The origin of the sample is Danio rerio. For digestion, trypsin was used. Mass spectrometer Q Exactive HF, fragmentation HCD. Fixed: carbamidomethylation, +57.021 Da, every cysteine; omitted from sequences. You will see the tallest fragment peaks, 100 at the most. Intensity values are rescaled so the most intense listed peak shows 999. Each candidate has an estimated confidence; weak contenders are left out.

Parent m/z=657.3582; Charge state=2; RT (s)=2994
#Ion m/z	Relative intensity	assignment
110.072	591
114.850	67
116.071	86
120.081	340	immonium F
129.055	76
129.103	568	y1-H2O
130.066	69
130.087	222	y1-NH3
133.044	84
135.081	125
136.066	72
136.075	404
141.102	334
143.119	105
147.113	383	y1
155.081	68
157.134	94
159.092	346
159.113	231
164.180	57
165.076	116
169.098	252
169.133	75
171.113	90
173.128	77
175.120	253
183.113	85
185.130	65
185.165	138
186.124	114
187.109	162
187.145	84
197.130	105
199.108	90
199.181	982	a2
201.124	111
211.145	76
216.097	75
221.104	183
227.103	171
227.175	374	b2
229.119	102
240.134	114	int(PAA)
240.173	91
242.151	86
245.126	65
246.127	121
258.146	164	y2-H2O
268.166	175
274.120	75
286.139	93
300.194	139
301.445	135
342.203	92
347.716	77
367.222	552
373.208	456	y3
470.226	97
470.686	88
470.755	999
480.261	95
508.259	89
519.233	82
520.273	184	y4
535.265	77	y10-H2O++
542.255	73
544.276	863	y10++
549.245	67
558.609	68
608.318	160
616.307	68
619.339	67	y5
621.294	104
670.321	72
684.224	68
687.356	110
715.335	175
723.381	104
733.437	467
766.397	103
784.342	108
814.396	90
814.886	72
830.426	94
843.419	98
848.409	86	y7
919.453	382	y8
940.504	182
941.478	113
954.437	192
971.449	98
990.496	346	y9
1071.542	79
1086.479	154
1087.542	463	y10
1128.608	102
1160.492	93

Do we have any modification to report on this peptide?
No, there is none to report.

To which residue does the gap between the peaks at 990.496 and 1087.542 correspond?
Measured gap 97.046 versus residue mass 97.053: a match to proline (P).

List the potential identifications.
1. ILPAANDVFPEK (prob. 99%)